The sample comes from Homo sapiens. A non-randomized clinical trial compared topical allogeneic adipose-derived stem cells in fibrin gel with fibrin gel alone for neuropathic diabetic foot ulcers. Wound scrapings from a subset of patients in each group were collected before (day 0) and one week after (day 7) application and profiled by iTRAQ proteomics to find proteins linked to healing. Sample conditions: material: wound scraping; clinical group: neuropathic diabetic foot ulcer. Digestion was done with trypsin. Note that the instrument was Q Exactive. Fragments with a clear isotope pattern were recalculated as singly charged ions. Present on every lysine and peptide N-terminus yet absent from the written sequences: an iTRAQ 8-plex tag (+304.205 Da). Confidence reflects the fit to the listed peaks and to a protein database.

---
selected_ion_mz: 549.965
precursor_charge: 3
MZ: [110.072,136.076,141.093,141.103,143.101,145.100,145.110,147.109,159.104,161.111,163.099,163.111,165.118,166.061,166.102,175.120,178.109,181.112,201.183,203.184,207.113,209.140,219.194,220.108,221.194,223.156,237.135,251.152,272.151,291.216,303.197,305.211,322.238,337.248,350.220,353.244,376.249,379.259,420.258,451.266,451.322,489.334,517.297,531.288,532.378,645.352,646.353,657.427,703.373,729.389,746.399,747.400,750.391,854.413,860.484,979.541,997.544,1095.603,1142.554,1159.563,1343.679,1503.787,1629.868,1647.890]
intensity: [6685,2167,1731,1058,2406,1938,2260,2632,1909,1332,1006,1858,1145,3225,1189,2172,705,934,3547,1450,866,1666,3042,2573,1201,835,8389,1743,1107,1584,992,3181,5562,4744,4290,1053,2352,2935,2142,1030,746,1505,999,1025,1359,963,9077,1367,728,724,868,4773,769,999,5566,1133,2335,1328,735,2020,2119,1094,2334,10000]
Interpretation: ALPAHSYSGRER
ID confidence: 0.65
Neutral mass: 1646.873 Da
Identified fragments: 110.072 (imm(H)), 136.076 (imm(Y)), 175.120 (y1), 305.211 (cleaved tag), 376.249 (b1), 489.334 (b2), 657.427 (b4), 854.413 (y7), 1159.563 (y10), 1647.890 (parent)